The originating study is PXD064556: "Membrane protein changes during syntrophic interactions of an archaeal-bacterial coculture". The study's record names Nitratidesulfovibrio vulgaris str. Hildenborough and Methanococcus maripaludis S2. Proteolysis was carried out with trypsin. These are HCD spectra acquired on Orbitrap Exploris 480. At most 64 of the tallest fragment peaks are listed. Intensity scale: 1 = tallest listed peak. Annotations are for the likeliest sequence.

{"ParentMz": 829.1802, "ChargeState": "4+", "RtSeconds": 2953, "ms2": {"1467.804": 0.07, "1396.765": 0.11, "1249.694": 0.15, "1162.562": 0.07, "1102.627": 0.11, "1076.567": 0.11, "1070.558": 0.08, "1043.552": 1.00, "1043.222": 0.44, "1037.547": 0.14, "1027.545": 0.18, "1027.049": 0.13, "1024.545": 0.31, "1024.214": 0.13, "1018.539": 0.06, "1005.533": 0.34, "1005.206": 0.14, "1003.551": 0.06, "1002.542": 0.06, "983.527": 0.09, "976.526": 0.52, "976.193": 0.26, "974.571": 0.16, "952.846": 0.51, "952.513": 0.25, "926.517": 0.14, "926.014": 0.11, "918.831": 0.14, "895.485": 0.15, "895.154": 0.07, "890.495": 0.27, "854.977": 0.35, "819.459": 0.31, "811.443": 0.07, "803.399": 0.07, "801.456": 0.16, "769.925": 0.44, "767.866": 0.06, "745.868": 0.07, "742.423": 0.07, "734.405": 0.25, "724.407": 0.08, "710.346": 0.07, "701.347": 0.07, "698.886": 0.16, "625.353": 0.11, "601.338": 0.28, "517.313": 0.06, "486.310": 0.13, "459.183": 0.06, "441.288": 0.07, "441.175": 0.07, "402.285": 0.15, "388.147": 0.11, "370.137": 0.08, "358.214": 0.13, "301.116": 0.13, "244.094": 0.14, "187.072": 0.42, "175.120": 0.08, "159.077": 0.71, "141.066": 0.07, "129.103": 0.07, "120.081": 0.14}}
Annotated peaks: 175.12 -> y1+ +R | 402.29 -> y3+ +KV | 517.31 -> y4+ +D | 974.57 -> y8+ | 1102.63 -> y9+ +Q | 1249.69 -> y10+ +F | 625.35 -> y10++ | 1396.77 -> y11+ +F | 698.89 -> y11++ | 1467.80 -> y12+ +A | 734.41 -> y12++ | 769.93 -> y13++ +A | 819.46 -> y14++ +V | 854.98 -> y15++ +A | 890.50 -> y16++ +A | 926.01 -> y17++ +A | 983.53 -> y18++ +D | 1027.05 -> y19++ +S | 895.15 -> y24+++ | 918.83 -> y25+++ +A | 952.51 -> y26+++ +T | 976.19 -> y27+++ +A | 1005.21 -> y28+++ +S | 1024.21 -> y29+++ +G | 1043.22 -> y30+++ +G | 187.07 -> b2+ +DA | 244.09 -> b3+ +G | 301.12 -> b4+ +G | 388.15 -> b5+ +S | 459.18 -> b6+ +A | 1162.56 -> b12+ | 767.87 -> b16++ | 1018.54 -> y19-NH3++ | 370.14 -> b5-H2O+ | 441.18 -> b6-H2O+ | 159.08 -> a2+ | 120.08 -> immonium F | 895.49 -> y24+++ isotope | 926.52 -> y17++ isotope | 952.85 -> y26+++ isotope | 976.53 -> y27+++ isotope | 1005.53 -> y28+++ isotope | 1024.55 -> y29+++ isotope | 1027.55 -> y19++ isotope | 1043.55 -> y30+++ isotope
Putative peptide: DAGGSATAFRLDVSDAAAVAAFFQSEIKDKVR
P(correct): 99%
Not ruled out: nothing close
Mass error: +5.4 ppm
Cleavages seen: 23 of 31
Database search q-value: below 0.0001
Source protein: 3-oxoacyl-[acyl-carrier-protein] reductase (fabG, Q72CS7)
Location: 52-83
Observed mass: 3312.692 Da